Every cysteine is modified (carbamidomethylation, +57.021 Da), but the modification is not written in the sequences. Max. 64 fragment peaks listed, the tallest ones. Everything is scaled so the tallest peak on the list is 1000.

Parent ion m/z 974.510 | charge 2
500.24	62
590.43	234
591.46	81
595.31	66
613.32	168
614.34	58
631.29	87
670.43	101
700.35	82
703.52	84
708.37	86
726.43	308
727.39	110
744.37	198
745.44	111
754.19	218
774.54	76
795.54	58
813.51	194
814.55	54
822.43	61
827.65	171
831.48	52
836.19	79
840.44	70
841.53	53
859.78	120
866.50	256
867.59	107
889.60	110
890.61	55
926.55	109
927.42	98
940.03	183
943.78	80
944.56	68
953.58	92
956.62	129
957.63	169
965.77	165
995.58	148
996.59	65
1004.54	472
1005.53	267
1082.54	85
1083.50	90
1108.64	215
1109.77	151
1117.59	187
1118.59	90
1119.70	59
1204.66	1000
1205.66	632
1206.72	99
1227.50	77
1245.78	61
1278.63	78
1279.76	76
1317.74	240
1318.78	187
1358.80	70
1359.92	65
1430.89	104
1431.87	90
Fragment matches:
590.43	y6
703.52	y7
774.54	y8
889.60	y9
1004.54	y10
1117.59	y11
1204.66	y12
1317.74	y13
1430.89	y14
859.78	y17²⁺
631.29	b6
744.37	b7
831.48	b8
1245.78	b12
1358.80	b13
500.24	b5-H2O
613.32	b6-H2O
726.43	b7-H2O
813.51	b8-H2O
926.55	b9-H2O
1227.50	b12-H2O
965.77	precursor-H2O²⁺
591.46	y6+i
614.34	b6-H2O+i
727.39	b7-H2O+i
745.44	b7+i
814.55	b8-H2O+i
890.61	y9+i
1005.53	y10+i
1118.59	y11+i
1205.66	y12+i
1318.78	y13+i
1359.92	b13+i
1431.87	y14+i
Possible identities:
  TETGELISIDDAISSGLVK (confidence 0.99)
Modifications: none | Cleavages seen: 10 of 18 | Observed mass: 1947.005 Da | Order not fixed by the main ion series: T1-E2, T3-E5, S14-K19

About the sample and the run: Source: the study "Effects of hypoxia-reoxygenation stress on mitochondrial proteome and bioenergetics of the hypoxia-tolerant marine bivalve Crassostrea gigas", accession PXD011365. The sample was sourced from Magallana gigas. The sample: material: gill mitochondria; extract: phosphoprotein-enriched mitochondrial proteins. Proteolysis was carried out with trypsin. Fragments were measured at unit resolution, so match them within 0.5 m/z.